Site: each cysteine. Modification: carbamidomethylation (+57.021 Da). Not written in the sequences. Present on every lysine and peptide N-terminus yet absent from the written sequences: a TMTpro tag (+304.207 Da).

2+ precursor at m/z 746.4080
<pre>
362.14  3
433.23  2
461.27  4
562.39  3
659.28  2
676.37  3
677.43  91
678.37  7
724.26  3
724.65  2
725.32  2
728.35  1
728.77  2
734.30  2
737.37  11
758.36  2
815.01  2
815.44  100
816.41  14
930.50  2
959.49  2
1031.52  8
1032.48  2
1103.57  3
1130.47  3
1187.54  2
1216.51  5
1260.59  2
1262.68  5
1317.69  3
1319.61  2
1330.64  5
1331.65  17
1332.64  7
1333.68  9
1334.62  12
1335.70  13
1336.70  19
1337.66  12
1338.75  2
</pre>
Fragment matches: y8 (815.44), y9 +D (930.50), y10 +T (1031.52), y11 +V (1130.47), b1 +G (362.14), b2 +V (461.27), b3 +T (562.39), b4 +D (677.43), b5 +G (734.30), b7 +PQ (959.49), b9 +SG (1103.57), b10 +I (1216.51), b11 +T (1317.69), p-H2O++ (737.37), b4 isotope (678.37), y8 isotope (816.41), y10 isotope (1032.48)
Possible peptides:
1. GVTDGPQSGITR | 0.99
Precursor mass error: +0.1 ppm
Explained intensity: 68%
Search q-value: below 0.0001
Taxon: Streptomyces formicae

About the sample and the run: This sample is of Streptomyces formicae origin. Recorded for this sample: material: whole-cell biomass; medium: SFM agar; time: 5 days growth. Digestion protease: trypsin. Tandem mass spectra were obtained on Orbitrap Eclipse by means of CID fragmentation. The fragment scans are low resolution (about ±0.5 m/z).